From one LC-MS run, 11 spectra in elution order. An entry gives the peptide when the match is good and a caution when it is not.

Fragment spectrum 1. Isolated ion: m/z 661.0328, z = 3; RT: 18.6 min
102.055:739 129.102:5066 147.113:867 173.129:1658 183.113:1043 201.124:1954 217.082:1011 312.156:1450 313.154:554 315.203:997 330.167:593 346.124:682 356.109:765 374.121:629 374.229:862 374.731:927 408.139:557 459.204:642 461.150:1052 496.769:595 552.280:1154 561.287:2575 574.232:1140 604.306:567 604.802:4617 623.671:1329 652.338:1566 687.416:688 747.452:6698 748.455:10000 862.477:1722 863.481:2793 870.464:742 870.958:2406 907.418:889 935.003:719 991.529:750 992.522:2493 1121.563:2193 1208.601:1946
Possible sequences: {"IKDYEVYASPKPFKPAK": "good"}
Modifications: none; Calculated mass: 1980.0720 Da; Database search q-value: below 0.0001; Protein: Beta-galactosidase (Amuc_1686, B2UM60); Precursor neutral mass: 1980.077 Da
Ions assigned:
102.055:739[imm. E] 129.102:5066[y1-H2O+] 147.113:867[y1+] 173.129:1658[?] 183.113:1043[?] 201.124:1954[y2-NH3+] 217.082:1011[?] 312.156:1450[?] 313.154:554[?] 315.203:997[y3+] 330.167:593[?] 346.124:682[?] 356.109:765[?] 374.121:629[?] 374.229:862[?] 374.731:927[?] 408.139:557[?] 459.204:642[?] 461.150:1052[?] 496.769:595[?] 552.280:1154[?] 561.287:2575[?] 574.232:1140[?] 604.306:567[?] 604.802:4617[?] 623.671:1329[?] 652.338:1566[?] 687.416:688[y6+] 747.452:6698[?] 748.455:10000[?] 862.477:1722[?] 863.481:2793[?] 870.464:742[y15++] 870.958:2406[?] 907.418:889[?] 935.003:719[?] 991.529:750[?] 992.522:2493[?] 1121.563:2193[?] 1208.601:1946[?]
Likely co-fragmented peptide: LSEEDPTFRVK, charge 2, m/z 660.84; its peaks: b3+ 330.167, b5+ 574.232, y6+ 747.452, y7+ 862.477

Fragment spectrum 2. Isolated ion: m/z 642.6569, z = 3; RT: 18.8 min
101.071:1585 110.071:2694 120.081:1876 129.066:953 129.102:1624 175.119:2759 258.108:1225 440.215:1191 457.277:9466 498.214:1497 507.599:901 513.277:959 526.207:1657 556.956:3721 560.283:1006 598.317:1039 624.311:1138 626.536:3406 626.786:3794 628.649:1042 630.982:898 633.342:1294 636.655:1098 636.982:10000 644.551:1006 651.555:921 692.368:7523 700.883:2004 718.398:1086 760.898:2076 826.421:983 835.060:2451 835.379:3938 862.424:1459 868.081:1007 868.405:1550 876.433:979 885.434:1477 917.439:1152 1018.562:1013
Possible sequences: {"GAEMHPQRIPREYWR": "good"}
Modifications: none; Calculated mass: 1924.9479 Da; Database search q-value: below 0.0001; Protein: Beta-galactosidase (Amuc_0771, B2UQ71); Precursor neutral mass: 1924.949 Da
Ions assigned:
101.071:1585[a2+] 110.071:2694[imm. H] 120.081:1876[?] 129.066:953[b2+] 129.102:1624[?] 175.119:2759[y1+] 258.108:1225[b3+] 440.215:1191[?] 457.277:9466[?] 498.214:1497[a5+] 507.599:901[?] 513.277:959[?] 526.207:1657[b5+] 556.956:3721[y12+++] 560.283:1006[?] 598.317:1039[?] 624.311:1138[?] 626.536:3406[?] 626.786:3794[?] 628.649:1042[?] 630.982:898[?] 633.342:1294[?] 636.655:1098[parent-H2O+++] 636.982:10000[parent-NH3+++] 644.551:1006[?] 651.555:921[?] 692.368:7523[y10-NH3++] 700.883:2004[y10++] 718.398:1086[?] 760.898:2076[y11-NH3++] 826.421:983[y12-NH3++] 835.060:2451[?] 835.379:3938[?] 862.424:1459[?] 868.081:1007[?] 868.405:1550[?] 876.433:979[b14++] 885.434:1477[?] 917.439:1152[?] 1018.562:1013[?]

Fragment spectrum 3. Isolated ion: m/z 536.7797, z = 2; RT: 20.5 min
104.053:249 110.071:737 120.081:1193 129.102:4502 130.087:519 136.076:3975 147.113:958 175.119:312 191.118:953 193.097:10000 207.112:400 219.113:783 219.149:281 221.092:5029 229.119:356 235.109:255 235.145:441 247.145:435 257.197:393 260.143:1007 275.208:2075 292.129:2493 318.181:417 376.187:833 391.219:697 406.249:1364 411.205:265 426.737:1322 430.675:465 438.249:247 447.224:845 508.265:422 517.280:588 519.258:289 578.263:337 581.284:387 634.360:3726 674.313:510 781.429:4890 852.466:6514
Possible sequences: {"GYAFVEMKK": "firm"}
Modifications: none; Calculated mass: 1071.5423 Da; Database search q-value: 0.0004; Protein: RNP-1 like RNA-binding protein (Amuc_0967, B2UQR4); Precursor neutral mass: 1071.545 Da
Ions assigned:
104.053:249[imm. M] 110.071:737[?] 120.081:1193[imm. F] 129.102:4502[y1-H2O+] 130.087:519[y1-NH3+] 136.076:3975[imm. Y] 147.113:958[y1+] 175.119:312[?] 191.118:953[int(AF-CO)] 193.097:10000[a2+] 207.112:400[int(YA-CO)] 219.113:783[int(AF)] 219.149:281[int(FV-CO)] 221.092:5029[b2+] 229.119:356[int(VE)] 235.109:255[int(YA)] 235.145:441[?] 247.145:435[int(FV)] 257.197:393[y2-H2O+] 260.143:1007[int(MK)] 275.208:2075[y2+] 292.129:2493[b3+] 318.181:417[int(AFV)] 376.187:833[int(FVE)] 391.219:697[y6++] 406.249:1364[y3+] 411.205:265[?] 426.737:1322[y7++] 430.675:465[?] 438.249:247[?] 447.224:845[int(AFVE)] 508.265:422[y8++] 517.280:588[y4-H2O+] 519.258:289[?] 578.263:337[?] 581.284:387[?] 634.360:3726[y5+] 674.313:510[?] 781.429:4890[y6+] 852.466:6514[y7+]

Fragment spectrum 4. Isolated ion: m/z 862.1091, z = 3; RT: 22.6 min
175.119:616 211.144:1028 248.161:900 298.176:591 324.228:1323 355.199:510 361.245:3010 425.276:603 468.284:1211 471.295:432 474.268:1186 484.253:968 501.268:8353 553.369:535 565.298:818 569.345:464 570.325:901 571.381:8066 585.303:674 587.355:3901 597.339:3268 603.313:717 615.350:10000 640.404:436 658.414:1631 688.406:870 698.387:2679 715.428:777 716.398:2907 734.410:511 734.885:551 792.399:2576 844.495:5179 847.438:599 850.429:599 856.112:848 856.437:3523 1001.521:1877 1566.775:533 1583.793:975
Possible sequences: {"VVRNNRFDQPIEDSHTLGTVMR": "tentative"}
Precursor neutral mass: 2583.305 Da
Ions assigned:
175.119:616[y1+] 211.144:1028[?] 248.161:900[?] 298.176:591[?] 324.228:1323[?] 355.199:510[?] 361.245:3010[?] 425.276:603[?] 468.284:1211[?] 471.295:432[?] 474.268:1186[?] 484.253:968[?] 501.268:8353[b8++] 553.369:535[?] 565.298:818[b9++] 569.345:464[?] 570.325:901[?] 571.381:8066[?] 585.303:674[?] 587.355:3901[?] 597.339:3268[?] 603.313:717[?] 615.350:10000[?] 640.404:436[?] 658.414:1631[?] 688.406:870[?] 698.387:2679[?] 715.428:777[?] 716.398:2907[?] 734.410:511[?] 734.885:551[b12++] 792.399:2576[b13++] 844.495:5179[?] 847.438:599[?] 850.429:599[?] 856.112:848[?] 856.437:3523[parent-NH3+++] 1001.521:1877[b8+] 1566.775:533[b13-NH3+] 1583.793:975[b13+]

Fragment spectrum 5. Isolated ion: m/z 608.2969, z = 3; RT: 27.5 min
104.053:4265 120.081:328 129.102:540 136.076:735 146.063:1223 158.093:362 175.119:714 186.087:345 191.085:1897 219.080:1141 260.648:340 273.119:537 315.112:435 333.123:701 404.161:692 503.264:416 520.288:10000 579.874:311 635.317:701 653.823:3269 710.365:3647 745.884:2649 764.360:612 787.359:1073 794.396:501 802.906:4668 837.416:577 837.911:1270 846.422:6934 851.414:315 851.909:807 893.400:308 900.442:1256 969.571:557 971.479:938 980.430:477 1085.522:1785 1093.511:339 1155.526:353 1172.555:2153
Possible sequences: {"MSNALGRLSEEDPTFR": "firm"}
Modifications: none; Calculated mass: 1821.8679 Da; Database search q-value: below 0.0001; Protein: Elongation factor G (fusA, B2UMU2); Precursor neutral mass: 1821.869 Da
Ions assigned:
104.053:4265[imm. M] 120.081:328[imm. F] 129.102:540[?] 136.076:735[?] 146.063:1223[?] 158.093:362[y1-NH3+] 175.119:714[y1+] 186.087:345[int(NA)] 191.085:1897[a2+] 219.080:1141[b2+] 260.648:340[y4++] 273.119:537[int(SNA)] 315.112:435[b3-H2O+] 333.123:701[b3+] 404.161:692[b4+] 503.264:416[y4-NH3+] 520.288:10000[y4+] 579.874:311[?] 635.317:701[y5+] 653.823:3269[y11++] 710.365:3647[y12++] 745.884:2649[y13++] 764.360:612[y6+] 787.359:1073[?] 794.396:501[y14-NH3++] 802.906:4668[y14++] 837.416:577[y15-H2O++] 837.911:1270[y15-NH3++] 846.422:6934[y15++] 851.414:315[?] 851.909:807[?] 893.400:308[y7+] 900.442:1256[?] 969.571:557[?] 971.479:938[?] 980.430:477[y8+] 1085.522:1785[?] 1093.511:339[y9+] 1155.526:353[?] 1172.555:2153[?]

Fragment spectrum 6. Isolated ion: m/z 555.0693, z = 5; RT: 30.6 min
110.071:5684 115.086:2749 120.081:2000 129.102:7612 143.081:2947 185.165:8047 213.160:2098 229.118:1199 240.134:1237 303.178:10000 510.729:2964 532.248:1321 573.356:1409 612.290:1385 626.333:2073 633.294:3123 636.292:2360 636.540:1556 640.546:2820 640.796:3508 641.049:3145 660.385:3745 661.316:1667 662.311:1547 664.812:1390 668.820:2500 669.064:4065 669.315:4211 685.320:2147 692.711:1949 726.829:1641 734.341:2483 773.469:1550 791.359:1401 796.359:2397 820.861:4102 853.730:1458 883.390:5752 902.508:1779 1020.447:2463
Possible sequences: {"VLDDKFGVEKGMMSTIHSYTNDQR": "firm"}
Modifications: none; Calculated mass: 2770.3054 Da; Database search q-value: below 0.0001; Protein: Glyceraldehyde-3-phosphate dehydrogenase (Amuc_1417, B2UKW7); Precursor neutral mass: 2770.310 Da
Ions assigned:
110.071:5684[imm. H] 115.086:2749[?] 120.081:2000[imm. F] 129.102:7612[?] 143.081:2947[?] 185.165:8047[a2+] 213.160:2098[b2+] 229.118:1199[int(LD)] 240.134:1237[?] 303.178:10000[y2+] 510.729:2964[y8++] 532.248:1321[y4+] 573.356:1409[?] 612.290:1385[?] 626.333:2073[?] 633.294:3123[y5+] 636.292:2360[?] 636.540:1556[?] 640.546:2820[?] 640.796:3508[?] 641.049:3145[?] 660.385:3745[?] 661.316:1667[y11++] 662.311:1547[?] 664.812:1390[?] 668.820:2500[?] 669.064:4065[?] 669.315:4211[?] 685.320:2147[y18+++] 692.711:1949[?] 726.829:1641[y12++] 734.341:2483[y19+++] 773.469:1550[?] 791.359:1401[?] 796.359:2397[y6+] 820.861:4102[y14++] 853.730:1458[y22+++] 883.390:5752[y7+] 902.508:1779[?] 1020.447:2463[y8+]

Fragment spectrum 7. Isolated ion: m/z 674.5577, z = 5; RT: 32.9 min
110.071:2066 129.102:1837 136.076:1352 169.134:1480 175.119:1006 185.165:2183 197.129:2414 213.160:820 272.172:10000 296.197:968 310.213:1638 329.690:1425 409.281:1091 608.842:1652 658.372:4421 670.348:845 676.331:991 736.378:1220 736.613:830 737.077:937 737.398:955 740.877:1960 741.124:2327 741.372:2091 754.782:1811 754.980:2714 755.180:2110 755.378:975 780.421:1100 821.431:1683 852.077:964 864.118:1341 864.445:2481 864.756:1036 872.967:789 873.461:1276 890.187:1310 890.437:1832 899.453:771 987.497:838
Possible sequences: {"VPVLPGDTPESLHARIQEQEHTLYPAMIAR": "tentative"}
Precursor neutral mass: 3367.752 Da
Ions assigned:
110.071:2066[imm. H] 129.102:1837[?] 136.076:1352[imm. Y] 169.134:1480[a2+] 175.119:1006[y1+] 185.165:2183[?] 197.129:2414[b2+] 213.160:820[?] 272.172:10000[?] 296.197:968[b3+] 310.213:1638[int(PVL)] 329.690:1425[y6++] 409.281:1091[b4+] 608.842:1652[?] 658.372:4421[y6+] 670.348:845[?] 676.331:991[?] 736.378:1220[?] 736.613:830[?] 737.077:937[?] 737.398:955[?] 740.877:1960[?] 741.124:2327[?] 741.372:2091[?] 754.782:1811[?] 754.980:2714[?] 755.180:2110[?] 755.378:975[?] 780.421:1100[?] 821.431:1683[y7+] 852.077:964[?] 864.118:1341[y22+++] 864.445:2481[y22+++ iso1] 864.756:1036[?] 872.967:789[?] 873.461:1276[?] 890.187:1310[?] 890.437:1832[?] 899.453:771[?] 987.497:838[y26+++]

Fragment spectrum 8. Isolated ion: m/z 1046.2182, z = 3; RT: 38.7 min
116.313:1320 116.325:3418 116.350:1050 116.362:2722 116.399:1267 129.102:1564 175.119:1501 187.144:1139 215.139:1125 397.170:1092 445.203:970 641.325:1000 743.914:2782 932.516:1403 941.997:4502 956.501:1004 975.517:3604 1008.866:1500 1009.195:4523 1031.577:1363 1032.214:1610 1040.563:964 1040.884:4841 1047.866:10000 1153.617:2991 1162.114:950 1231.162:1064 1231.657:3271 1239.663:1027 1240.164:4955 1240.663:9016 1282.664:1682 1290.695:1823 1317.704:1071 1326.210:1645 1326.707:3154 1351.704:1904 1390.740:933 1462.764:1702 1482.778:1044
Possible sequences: {"ITGSQATPCISEFSLFRQPAGAVRPSIFR": "tentative"}
Precursor neutral mass: 3135.633 Da
Ions assigned:
116.313:1320[?] 116.325:3418[?] 116.350:1050[?] 116.362:2722[?] 116.399:1267[?] 129.102:1564[?] 175.119:1501[y1+] 187.144:1139[a2+] 215.139:1125[b2+] 397.170:1092[?] 445.203:970[?] 641.325:1000[b7-H2O+] 743.914:2782[?] 932.516:1403[?] 941.997:4502[?] 956.501:1004[?] 975.517:3604[?] 1008.866:1500[?] 1009.195:4523[?] 1031.577:1363[?] 1032.214:1610[?] 1040.563:964[?] 1040.884:4841[?] 1047.866:10000[?] 1153.617:2991[?] 1162.114:950[?] 1231.162:1064[y22-NH3++] 1231.657:3271[?] 1239.663:1027[y22++] 1240.164:4955[?] 1240.663:9016[?] 1282.664:1682[?] 1290.695:1823[?] 1317.704:1071[?] 1326.210:1645[?] 1326.707:3154[?] 1351.704:1904[b26++] 1390.740:933[?] 1462.764:1702[?] 1482.778:1044[?]

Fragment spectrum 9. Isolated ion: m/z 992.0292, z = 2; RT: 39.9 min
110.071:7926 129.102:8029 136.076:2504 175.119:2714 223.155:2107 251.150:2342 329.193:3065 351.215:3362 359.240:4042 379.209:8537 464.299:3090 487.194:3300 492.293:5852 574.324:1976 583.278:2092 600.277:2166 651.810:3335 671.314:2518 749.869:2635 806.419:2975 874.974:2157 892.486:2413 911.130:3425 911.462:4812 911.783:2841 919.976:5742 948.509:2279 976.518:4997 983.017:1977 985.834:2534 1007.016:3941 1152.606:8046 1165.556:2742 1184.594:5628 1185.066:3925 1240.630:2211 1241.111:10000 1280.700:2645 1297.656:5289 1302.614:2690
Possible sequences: {"SFHDLAKAAFHALGLQEK": "good"}
Modifications: none; Calculated mass: 1982.0374 Da; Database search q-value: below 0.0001; Protein: ADP-L-glycero-D-manno-heptose-6-epimerase (hldD, B2UQ57); Precursor neutral mass: 1982.044 Da
Ions assigned:
110.071:7926[imm. H] 129.102:8029[y1-H2O+] 136.076:2504[?] 175.119:2714[?] 223.155:2107[?] 251.150:2342[?] 329.193:3065[?] 351.215:3362[?] 359.240:4042[?] 379.209:8537[?] 464.299:3090[?] 487.194:3300[b4+] 492.293:5852[?] 574.324:1976[y5+] 583.278:2092[?] 600.277:2166[b5+] 651.810:3335[?] 671.314:2518[b6+] 749.869:2635[?] 806.419:2975[?] 874.974:2157[y16++] 892.486:2413[?] 911.130:3425[?] 911.462:4812[?] 911.783:2841[?] 919.976:5742[?] 948.509:2279[y17++] 976.518:4997[?] 983.017:1977[parent-H2O++] 985.834:2534[?] 1007.016:3941[?] 1152.606:8046[?] 1165.556:2742[?] 1184.594:5628[?] 1185.066:3925[?] 1240.630:2211[?] 1241.111:10000[?] 1280.700:2645[?] 1297.656:5289[?] 1302.614:2690[?]
Likely co-fragmented peptide: LMQQHGQRADHPVLLNIPETEYLKGFTYELLPGR, charge 4, m/z 991.77; its peaks: y1+ 175.119, y3+ 329.193, y10+ 1152.606, b10+ 1165.556, y11+ 1280.700, b11+ 1302.614

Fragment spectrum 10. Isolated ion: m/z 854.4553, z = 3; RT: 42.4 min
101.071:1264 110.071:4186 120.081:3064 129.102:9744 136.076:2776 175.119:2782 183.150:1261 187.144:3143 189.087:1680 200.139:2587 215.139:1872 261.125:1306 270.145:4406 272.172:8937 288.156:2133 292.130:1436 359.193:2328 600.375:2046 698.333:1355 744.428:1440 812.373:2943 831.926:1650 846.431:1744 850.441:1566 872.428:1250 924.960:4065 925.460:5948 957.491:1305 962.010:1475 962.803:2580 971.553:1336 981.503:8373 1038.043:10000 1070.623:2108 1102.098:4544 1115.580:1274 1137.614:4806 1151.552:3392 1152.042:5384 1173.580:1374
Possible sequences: {"STVAKLIADRLGYTFINTGAMYR": "firm"}
Modifications: none; Calculated mass: 2560.3472 Da; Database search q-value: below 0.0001; Protein: Cytidylate kinase (cmk, B2UPF4); Precursor neutral mass: 2560.344 Da
Ions assigned:
101.071:1264[?] 110.071:4186[?] 120.081:3064[imm. F] 129.102:9744[?] 136.076:2776[imm. Y] 175.119:2782[y1+] 183.150:1261[?] 187.144:3143[?] 189.087:1680[b2+] 200.139:2587[int(AK)] 215.139:1872[?] 261.125:1306[?] 270.145:4406[b3-H2O+] 272.172:8937[?] 288.156:2133[b3+] 292.130:1436[?] 359.193:2328[b4+] 600.375:2046[b6+] 698.333:1355[y6+] 744.428:1440[?] 812.373:2943[y7+] 831.926:1650[y14++] 846.431:1744[?] 850.441:1566[?] 872.428:1250[?] 924.960:4065[y16++] 925.460:5948[y8+] 957.491:1305[?] 962.010:1475[?] 962.803:2580[?] 971.553:1336[?] 981.503:8373[y17++] 1038.043:10000[y18++] 1070.623:2108[?] 1102.098:4544[y19++] 1115.580:1274[?] 1137.614:4806[y20++] 1151.552:3392[?] 1152.042:5384[?] 1173.580:1374[y10+]

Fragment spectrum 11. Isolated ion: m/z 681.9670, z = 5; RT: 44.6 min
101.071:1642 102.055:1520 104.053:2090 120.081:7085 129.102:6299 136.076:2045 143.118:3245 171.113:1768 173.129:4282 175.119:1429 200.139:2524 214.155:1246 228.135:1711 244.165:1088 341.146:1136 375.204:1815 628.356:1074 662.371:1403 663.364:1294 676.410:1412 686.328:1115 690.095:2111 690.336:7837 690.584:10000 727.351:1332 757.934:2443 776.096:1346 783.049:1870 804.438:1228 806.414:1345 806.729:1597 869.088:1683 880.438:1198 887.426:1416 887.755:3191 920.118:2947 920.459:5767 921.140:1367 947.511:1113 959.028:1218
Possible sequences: {"NLFPATEKLDGCTVSMALYDAAGKLVEPVKPK": "tentative"}
Precursor neutral mass: 3404.799 Da
Ions assigned:
101.071:1642[?] 102.055:1520[imm. E] 104.053:2090[imm. M] 120.081:7085[imm. F] 129.102:6299[y1-H2O+] 136.076:2045[imm. Y] 143.118:3245[?] 171.113:1768[?] 173.129:4282[?] 175.119:1429[?] 200.139:2524[a2+] 214.155:1246[?] 228.135:1711[b2+] 244.165:1088[y2+] 341.146:1136[?] 375.204:1815[b3+] 628.356:1074[?] 662.371:1403[?] 663.364:1294[?] 676.410:1412[y13++] 686.328:1115[?] 690.095:2111[?] 690.336:7837[?] 690.584:10000[?] 727.351:1332[?] 757.934:2443[y14++] 776.096:1346[?] 783.049:1870[?] 804.438:1228[?] 806.414:1345[?] 806.729:1597[?] 869.088:1683[?] 880.438:1198[?] 887.426:1416[?] 887.755:3191[?] 920.118:2947[?] 920.459:5767[?] 921.140:1367[?] 947.511:1113[?] 959.028:1218[y18++]

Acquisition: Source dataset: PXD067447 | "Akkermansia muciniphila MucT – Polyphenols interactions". The analysed material came from Akkermansia muciniphila ATCC BAA-835. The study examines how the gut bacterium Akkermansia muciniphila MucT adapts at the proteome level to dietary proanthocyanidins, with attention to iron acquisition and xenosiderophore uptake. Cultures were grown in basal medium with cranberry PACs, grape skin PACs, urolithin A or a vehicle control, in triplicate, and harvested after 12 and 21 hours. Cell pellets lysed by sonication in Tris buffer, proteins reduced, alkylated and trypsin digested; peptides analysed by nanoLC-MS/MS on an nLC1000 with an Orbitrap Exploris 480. Cleavage enzyme: trypsin. Acquired on Orbitrap Exploris 480 with HCD.